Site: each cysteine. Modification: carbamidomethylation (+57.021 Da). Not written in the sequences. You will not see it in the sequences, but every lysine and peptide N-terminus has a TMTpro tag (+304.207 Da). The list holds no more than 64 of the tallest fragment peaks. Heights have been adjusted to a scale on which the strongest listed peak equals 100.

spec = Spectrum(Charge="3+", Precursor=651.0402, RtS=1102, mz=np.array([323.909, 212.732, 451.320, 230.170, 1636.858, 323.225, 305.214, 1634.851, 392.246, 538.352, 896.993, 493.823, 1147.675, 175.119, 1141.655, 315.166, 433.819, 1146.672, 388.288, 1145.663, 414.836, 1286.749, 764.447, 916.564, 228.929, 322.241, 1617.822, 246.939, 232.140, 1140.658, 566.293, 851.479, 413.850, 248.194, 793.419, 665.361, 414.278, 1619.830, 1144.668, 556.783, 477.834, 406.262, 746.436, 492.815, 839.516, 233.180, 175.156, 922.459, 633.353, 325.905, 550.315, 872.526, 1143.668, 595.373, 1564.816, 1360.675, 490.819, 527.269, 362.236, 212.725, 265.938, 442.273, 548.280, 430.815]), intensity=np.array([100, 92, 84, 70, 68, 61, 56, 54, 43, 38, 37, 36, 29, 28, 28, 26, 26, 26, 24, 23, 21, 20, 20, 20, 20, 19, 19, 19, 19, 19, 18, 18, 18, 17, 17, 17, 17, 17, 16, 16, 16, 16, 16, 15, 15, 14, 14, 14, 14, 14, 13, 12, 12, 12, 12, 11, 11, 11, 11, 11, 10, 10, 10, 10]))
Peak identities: 451.32 = y1 +K; 916.56 = y5; 1286.75 = y8 +QEI; 406.26 = b1 +T; 566.29 = b2 +C; 665.36 = b3 +V; 793.42 = b4 +Q; 922.46 = b5 +E; 1141.66 = y7-17; 548.28 = b2-18; 305.21 = cleaved tag
Proposed peptide: TCVQEITAHRK (high, 99%)
Calculated mass: 1950.0966 Da; Precursor mass error: +1.1 ppm; Matched intensity: 19%; Bonds covered: 7 of 10; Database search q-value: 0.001; Precursor neutral mass: 1950.099 Da; Order taken from the database: T7-R10

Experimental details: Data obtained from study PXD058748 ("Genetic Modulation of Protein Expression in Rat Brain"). Sample organism: Rattus norvegicus. The sample: material: whole brain. Digestion protease: trypsin. How were the spectra acquired? On Orbitrap Fusion, using HCD.